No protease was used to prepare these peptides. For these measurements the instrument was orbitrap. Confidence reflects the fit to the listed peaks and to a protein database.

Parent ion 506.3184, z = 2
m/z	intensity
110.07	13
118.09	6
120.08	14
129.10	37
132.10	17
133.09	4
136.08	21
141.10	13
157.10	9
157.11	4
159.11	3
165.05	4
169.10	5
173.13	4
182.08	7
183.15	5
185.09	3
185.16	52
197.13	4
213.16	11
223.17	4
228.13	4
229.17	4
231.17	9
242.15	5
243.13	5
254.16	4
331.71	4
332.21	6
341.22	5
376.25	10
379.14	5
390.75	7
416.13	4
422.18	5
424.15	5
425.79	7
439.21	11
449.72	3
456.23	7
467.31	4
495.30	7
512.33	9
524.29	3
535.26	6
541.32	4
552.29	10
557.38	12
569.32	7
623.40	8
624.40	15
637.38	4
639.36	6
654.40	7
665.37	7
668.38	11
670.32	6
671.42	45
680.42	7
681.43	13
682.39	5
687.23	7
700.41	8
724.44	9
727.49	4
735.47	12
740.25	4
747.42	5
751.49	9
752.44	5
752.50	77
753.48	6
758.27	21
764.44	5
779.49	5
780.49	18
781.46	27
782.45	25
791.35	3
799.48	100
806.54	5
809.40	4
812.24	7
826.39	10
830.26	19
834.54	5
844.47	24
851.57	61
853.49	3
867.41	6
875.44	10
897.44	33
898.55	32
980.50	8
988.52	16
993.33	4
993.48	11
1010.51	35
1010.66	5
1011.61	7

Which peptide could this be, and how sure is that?
IVQNGRLIV - 99%

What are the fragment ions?
y1 at 118.09, a2 at 185.16, b2 at 213.16, y2 at 231.17, b3 at 341.22, internal QNGR at 456.23, y5 at 557.38, b6 at 668.38, y6 at 671.42, a7 at 753.48, b7-NH3 at 764.44, b7 at 781.46, y7-NH3 at 782.45, y7 at 799.48, y8 at 898.55
Probably mixed in: RPQLKGVVL, charge 2, m/z 505.33; its peaks: y1 at 132.10, b2 at 254.16, b4 at 495.30, b5 at 623.40, b6 at 680.42, b7 at 779.49